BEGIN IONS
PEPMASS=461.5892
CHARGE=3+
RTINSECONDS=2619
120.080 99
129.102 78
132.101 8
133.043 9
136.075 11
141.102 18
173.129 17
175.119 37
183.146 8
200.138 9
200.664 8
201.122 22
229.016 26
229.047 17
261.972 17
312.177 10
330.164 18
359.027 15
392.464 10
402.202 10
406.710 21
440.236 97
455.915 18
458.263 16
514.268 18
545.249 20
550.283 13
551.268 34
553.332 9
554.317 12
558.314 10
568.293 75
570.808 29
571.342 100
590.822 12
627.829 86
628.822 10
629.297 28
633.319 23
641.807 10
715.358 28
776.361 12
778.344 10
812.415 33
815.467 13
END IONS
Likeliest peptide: KSLELPFQGAHR
Conf.: 0.99
Precursor mass error: -0.6 ppm
From protein: Myelin-associated glycoprotein (MAG, P20916)
Organism: Homo sapiens
Precursor neutral mass: 1381.746 Da
Termini: one end was not made by the enzyme
Residues the ladder does not order: S2-E4, G9-A10
Peak assignments:
b5	571.342
imm(F)	120.080
y4	440.236
y11^2	627.829
y5	568.293
y1	175.119
y5-NH3	551.268
y7	812.415
y6	715.358
internal-SL	201.122
y7^2	406.710
prec-NH3^3	455.915
internal-SLE	330.164
internal-SL-CO	173.129
b4	458.263
b7	815.467
b5-NH3	554.317
y2	312.177
b5-H2O	553.332

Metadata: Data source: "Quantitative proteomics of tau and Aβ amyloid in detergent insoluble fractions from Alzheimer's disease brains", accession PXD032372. The sample comes from Homo sapiens. Experimental condition: material: frontal cortex; clinical group: Alzheimer's disease. The protease here was Lys-N. The measurements used Orbitrap Eclipse as the mass spectrometer and HCD for fragmentation.